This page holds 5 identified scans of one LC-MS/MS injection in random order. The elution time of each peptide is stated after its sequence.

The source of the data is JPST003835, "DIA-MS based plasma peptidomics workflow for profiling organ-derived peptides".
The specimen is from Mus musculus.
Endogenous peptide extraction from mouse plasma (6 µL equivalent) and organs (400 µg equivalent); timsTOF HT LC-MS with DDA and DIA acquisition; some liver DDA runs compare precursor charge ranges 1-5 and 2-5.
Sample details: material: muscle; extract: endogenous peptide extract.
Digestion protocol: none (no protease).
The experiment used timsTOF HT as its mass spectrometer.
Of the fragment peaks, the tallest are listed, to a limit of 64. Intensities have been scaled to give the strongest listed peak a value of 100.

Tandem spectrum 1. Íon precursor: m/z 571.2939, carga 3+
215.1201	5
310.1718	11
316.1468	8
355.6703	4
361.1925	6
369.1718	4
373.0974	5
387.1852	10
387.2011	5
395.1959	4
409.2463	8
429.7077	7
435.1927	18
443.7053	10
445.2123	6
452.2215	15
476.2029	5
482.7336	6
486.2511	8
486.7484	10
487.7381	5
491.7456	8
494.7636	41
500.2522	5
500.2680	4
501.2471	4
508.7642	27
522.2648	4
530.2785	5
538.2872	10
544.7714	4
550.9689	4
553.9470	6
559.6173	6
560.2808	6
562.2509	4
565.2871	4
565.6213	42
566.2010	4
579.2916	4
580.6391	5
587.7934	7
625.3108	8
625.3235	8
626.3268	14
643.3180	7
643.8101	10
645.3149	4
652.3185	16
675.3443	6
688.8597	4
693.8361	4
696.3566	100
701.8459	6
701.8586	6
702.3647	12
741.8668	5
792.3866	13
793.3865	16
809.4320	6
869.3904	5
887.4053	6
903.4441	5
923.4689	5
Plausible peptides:
1. KTMKDANNLASEVKY (prob. 0.99)
Fragment assignments: {"696.36": "y_6", "565.62": "precursor-NH3+++", "508.76": "b_9++", "652.32": "b_12++", "452.22": "b_8++", "792.39": "y_14++", "310.17": "y_2", "443.71": "b_8-NH3++", "538.29": "y_4", "387.19": "int ASEV", "643.81": "b_12-NH3++", "625.32": "y_5", "409.25": "y_3", "587.79": "b_11++", "643.32": "b_12-H2O++", "675.34": "b_6", "809.43": "y_7", "361.19": "b_3", "701.86": "b_13++", "500.25": "b_9-NH3++", "741.87": "y_13++", "903.44": "b_8", "923.47": "y_8", "565.29": "precursor-H2O+++", "395.20": "b_7++", "579.29": "b_11-NH3++"}
RT: 15.3 min

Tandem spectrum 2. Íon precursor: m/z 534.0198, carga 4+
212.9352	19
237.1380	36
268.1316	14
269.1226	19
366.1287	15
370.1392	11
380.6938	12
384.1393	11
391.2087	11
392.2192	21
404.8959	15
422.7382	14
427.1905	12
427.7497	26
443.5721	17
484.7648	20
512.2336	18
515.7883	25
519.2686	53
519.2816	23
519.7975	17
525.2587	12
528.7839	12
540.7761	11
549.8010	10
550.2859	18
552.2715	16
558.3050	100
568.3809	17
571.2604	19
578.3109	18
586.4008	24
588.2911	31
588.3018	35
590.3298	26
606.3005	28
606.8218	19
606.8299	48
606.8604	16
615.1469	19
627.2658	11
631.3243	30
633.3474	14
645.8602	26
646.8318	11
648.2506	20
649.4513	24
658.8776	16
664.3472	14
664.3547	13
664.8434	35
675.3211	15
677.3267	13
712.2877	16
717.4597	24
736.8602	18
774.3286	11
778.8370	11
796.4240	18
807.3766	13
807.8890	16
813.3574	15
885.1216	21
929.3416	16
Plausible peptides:
1. RFSQSAEDPSSSHMGIKIR (prob. 0.99)
Fragment assignments: {"558.31": "y_10++", "519.27": "b_4", "606.83": "y_11++", "588.29": "b_5-H2O", "606.30": "b_5", "427.75": "y_7++", "586.40": "y_5", "807.89": "y_15++", "404.90": "y_11+++", "664.35": "y_12++", "677.33": "b_6", "391.21": "b_3", "774.33": "b_14++"}
RT: 14.8 min

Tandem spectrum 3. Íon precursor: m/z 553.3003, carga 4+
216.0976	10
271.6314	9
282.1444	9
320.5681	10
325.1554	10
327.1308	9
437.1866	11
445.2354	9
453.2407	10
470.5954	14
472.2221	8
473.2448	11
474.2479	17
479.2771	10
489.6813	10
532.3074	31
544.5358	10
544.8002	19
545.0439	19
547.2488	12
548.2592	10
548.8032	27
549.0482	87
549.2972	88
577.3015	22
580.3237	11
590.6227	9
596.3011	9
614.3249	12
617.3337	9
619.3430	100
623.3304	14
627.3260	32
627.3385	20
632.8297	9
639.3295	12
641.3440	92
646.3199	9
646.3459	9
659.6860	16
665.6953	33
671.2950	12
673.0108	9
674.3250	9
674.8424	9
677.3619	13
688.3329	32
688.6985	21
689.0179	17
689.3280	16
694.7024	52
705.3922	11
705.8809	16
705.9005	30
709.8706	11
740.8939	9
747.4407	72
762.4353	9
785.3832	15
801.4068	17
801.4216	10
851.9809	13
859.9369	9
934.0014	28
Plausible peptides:
1. KSQESQIKSYGQVKSSGQLK (prob. 0.99)
Fragment assignments: {"619.34": "y_6", "641.34": "y_12++", "549.30": "precursor-NH3++++ M+1", "549.05": "precursor-NH3++++", "747.44": "y_7", "694.70": "y_19+++", "665.70": "y_18+++", "688.33": "b_6", "532.31": "y_5", "934.00": "y_17++", "548.80": "precursor-H2O++++", "688.70": "b_19+++", "801.41": "b_7", "470.60": "y_13+++", "671.30": "b_6-NH3", "705.39": "y_13++", "473.24": "b_4", "216.10": "int SQ", "479.28": "y_9-NH3++", "271.63": "b_5-H2O++", "632.83": "y_12-NH3++", "674.33": "b_12-NH3++"}
RT: 8.4 min

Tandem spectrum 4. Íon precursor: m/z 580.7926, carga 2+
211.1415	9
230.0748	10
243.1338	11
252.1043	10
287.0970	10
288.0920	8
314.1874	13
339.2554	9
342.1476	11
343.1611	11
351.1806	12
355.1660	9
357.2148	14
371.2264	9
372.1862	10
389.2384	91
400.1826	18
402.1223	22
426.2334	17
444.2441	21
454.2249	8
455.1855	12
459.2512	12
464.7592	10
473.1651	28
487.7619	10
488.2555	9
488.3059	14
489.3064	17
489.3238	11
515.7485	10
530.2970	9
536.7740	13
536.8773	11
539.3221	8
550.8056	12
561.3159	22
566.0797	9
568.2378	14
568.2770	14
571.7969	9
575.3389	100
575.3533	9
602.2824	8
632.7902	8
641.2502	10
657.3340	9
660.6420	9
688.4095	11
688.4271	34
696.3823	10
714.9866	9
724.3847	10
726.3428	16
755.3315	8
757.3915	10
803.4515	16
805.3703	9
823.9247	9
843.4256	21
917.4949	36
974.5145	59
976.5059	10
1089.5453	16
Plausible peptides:
1. ADGGGDISVKEL (prob. 0.99)
Fragment assignments: {"575.34": "y_5", "389.24": "y_3", "974.51": "y_10", "917.49": "y_9", "688.43": "y_6", "473.17": "b_6", "444.24": "int SVKE", "803.45": "y_7", "1089.55": "y_11", "488.31": "y_4", "357.21": "int VKE", "568.24": "b_7-H2O", "459.25": "y_9++", "243.13": "y_2-H2O", "343.16": "int GGDI", "287.10": "int DGGG", "487.76": "y_10++", "571.80": "precursor-H2O++", "371.23": "y_3-H2O"}
RT: 20.6 min

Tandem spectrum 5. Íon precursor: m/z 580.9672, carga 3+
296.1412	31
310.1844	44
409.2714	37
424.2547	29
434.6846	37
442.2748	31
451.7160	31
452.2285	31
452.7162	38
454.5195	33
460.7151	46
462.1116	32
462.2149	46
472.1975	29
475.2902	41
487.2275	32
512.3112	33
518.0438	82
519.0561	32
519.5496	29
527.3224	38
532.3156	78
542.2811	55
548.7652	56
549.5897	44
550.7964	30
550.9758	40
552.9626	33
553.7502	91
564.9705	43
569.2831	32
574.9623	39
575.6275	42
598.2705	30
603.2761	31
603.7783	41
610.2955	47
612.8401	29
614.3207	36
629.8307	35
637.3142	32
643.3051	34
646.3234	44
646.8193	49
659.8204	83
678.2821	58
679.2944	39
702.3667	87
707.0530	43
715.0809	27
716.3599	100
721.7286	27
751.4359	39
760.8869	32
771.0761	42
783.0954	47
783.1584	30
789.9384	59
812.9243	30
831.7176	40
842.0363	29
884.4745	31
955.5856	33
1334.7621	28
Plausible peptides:
1. RDYQDNKADVILKY (prob. 0.99)
Fragment assignments: {"716.36": "b_12++", "553.75": "b_9++", "659.82": "b_11++", "532.32": "y_9++", "678.28": "b_5", "460.72": "b_7++", "475.29": "y_8++", "603.78": "b_10++ M+1", "574.96": "precursor-H2O+++", "487.23": "b_8-H2O++", "451.72": "b_7-H2O++", "603.28": "b_10++"}
RT: 18.9 min